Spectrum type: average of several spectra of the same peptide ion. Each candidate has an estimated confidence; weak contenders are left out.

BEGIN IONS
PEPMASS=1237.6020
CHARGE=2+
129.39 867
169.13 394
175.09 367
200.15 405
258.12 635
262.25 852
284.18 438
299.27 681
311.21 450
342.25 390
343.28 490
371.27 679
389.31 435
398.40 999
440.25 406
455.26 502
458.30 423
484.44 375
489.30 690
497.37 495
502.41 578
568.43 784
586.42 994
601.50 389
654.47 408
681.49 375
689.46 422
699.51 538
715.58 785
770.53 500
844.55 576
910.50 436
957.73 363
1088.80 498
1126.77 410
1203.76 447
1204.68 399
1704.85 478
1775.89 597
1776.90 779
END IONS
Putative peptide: GAELSGAIAEDEQDMIENVLEIK [high, 99%]
Modifications: none; Molecular formula: C104H172N26O41S; Calculated monoisotopic mass: 2473.1894 Da; Matched intensity: 58%
Fragment assignments: b7 at 586.42, y6 at 715.58, b7-H2O at 568.43, y15 iso1 at 1776.90, b4 at 371.27, b3 at 258.12, y15 at 1775.89, y4 at 502.41, y7 at 844.55, b8 at 699.51, b9 at 770.53, y9 at 1088.80, b6-H2O at 497.37, a4 at 343.28, y14 at 1704.85, y10 at 1203.76, y3 at 389.31, b5 at 458.30, b5-H2O at 440.25, y10 iso1 at 1204.68, y5 at 601.50, b8-H2O at 681.49, y8 at 957.73

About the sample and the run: The material is from Zea mays. Fragmentation technique: HCD. Fragment masses are of low resolution, good to about 0.5 m/z.